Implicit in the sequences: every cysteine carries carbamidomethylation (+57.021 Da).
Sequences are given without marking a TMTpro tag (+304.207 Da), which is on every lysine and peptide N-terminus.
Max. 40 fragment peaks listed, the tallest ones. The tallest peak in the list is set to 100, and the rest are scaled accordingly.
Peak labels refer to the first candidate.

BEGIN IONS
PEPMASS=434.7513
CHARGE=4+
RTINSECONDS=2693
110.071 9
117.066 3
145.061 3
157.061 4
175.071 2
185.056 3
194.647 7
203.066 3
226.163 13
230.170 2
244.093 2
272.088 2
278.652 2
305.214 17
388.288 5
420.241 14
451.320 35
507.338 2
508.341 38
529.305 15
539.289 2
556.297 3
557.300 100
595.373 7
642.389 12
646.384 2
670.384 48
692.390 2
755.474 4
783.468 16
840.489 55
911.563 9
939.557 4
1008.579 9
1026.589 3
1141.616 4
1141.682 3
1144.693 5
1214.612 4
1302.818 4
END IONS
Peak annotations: 110.071 -> H immonium, 117.066 -> internal SG-CO, 145.061 -> internal SG, 175.071 -> internal SD-CO, 185.056 -> internal SD-H2O, 203.066 -> internal SD, 226.163 -> y1++, 305.214 -> whole tag, 420.241 -> b1, 451.320 -> y1, 508.341 -> y2, 529.305 -> a2, 539.289 -> b2-H2O, 557.300 -> b2, 595.373 -> y3, 642.389 -> a3, 670.384 -> b3, 692.390 -> y4-H2O, 755.474 -> a4, 783.468 -> b4, 840.489 -> b5, 911.563 -> a6, 939.557 -> b6, 1008.579 -> b7-H2O, 1026.589 -> b7, 1141.616 -> b8
Proposed peptides:
1. DHLLGVSDSGK - 0.99
Modifications: only the fixed ones
Elemental formula: C63[13C]14H128N16[15N]4O24
Precursor error: -0.0 ppm
Intensity explained: 90%
Protein match: Guanine deaminase (Gda, Q9WTT6)
Protein positions: 31-41
Residues whose order the peaks leave open: none

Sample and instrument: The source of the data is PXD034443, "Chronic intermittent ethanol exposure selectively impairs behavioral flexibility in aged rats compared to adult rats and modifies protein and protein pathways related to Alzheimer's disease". Source organism: Rattus norvegicus. The sample: material: hippocampus; time: aged (70 weeks old at start); tmt mix: ethanol gavage and water gavage rats; fraction: 1. Proteins were proteolysed with trypsin. Spectra from Q Exactive HF.